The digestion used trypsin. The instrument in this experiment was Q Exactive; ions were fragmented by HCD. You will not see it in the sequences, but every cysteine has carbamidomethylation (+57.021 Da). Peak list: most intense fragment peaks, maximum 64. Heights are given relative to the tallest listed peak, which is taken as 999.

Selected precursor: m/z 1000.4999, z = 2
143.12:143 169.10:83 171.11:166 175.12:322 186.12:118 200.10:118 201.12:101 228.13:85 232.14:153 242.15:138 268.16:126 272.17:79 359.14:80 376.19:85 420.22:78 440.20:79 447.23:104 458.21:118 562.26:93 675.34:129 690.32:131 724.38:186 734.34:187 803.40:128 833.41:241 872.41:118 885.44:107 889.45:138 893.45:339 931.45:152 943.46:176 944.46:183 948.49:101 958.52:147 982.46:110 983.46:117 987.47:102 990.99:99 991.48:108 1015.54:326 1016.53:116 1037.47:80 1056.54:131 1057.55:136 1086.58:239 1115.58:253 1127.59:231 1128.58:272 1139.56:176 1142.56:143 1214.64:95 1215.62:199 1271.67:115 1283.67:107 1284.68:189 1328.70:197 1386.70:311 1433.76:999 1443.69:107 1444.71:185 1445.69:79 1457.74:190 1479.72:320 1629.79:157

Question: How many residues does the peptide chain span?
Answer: Residue count: 20.

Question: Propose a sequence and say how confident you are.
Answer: VSVEQAN[Deamidated]GVLAQIQDAGSGR 0.90

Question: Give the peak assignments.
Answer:
175.12	y(1)
1386.70	y(14)
1115.58	y(11)
1457.74	y(15)
232.14	y(2)
931.45	y(9)
690.32	y(7)
803.40	y(8)
268.16	b(3)-H2O
1271.67	y(13)
885.44	b(9)
447.23	y(5)
1214.64	y(12)
562.26	y(6)
376.19	y(4)
169.10	b(2)-H2O

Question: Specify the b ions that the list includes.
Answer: b9.

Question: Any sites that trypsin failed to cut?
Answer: No site was missed.

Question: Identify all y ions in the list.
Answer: y1, y2, y4, y5, y6, y7, y8, y9, y11, y12, y13, y14 and y15.